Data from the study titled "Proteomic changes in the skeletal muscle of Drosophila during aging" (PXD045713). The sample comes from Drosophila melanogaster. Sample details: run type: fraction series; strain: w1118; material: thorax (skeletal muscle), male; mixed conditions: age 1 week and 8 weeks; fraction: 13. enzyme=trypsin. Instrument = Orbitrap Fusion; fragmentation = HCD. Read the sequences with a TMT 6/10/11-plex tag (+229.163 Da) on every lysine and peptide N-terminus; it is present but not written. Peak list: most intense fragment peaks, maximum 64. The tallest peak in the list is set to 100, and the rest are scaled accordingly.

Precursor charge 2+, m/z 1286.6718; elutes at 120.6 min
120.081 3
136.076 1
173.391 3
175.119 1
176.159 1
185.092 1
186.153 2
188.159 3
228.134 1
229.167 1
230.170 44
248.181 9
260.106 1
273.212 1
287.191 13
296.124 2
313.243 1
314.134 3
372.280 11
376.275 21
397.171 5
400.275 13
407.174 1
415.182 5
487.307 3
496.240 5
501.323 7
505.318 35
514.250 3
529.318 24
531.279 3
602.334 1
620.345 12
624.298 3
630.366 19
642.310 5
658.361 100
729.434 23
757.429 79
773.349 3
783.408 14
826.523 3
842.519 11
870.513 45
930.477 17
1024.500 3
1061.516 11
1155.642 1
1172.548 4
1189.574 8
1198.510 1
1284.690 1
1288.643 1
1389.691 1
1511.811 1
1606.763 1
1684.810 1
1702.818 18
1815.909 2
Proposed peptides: {"GIEEVIPSETVQMFYDEK": "almost certain"}
PTMs: only the fixed ones | Bonds covered: 15 of 17 | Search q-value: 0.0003 | Protein: Titin (sls, Q9I7U4) | Residues: 6673-6690 | Species: Drosophila melanogaster | Measured neutral mass: 2571.329 Da
Fragment matches:
658.361 → b4
757.429 → b5
870.513 → b6
230.170 → intact tag
505.318 → y2
529.318 → b3
729.434 → a5
376.275 → y1
630.366 → a4
1702.818 → y12
930.477 → y5
783.408 → y4
400.275 → b2
287.191 → b1
620.345 → y3
1061.516 → y6
842.519 → a6
372.280 → a2
1189.574 → y7
501.323 → a3
642.310 → int PSETVQ
415.182 → int PSET
1172.548 → y7-NH3
487.307 → y2-H2O
514.250 → int PSETV
120.081 → immonium F
314.134 → int PSE
296.124 → int PSE-H2O
1815.909 → y13
1511.811 → b12
1288.643 → y8
1389.691 → y9
185.092 → int PS
260.106 → int QM
602.334 → y3-H2O
136.076 → immonium Y
228.134 → int VQ
1684.810 → y12-H2O
1284.690 → b10
407.174 → int QMF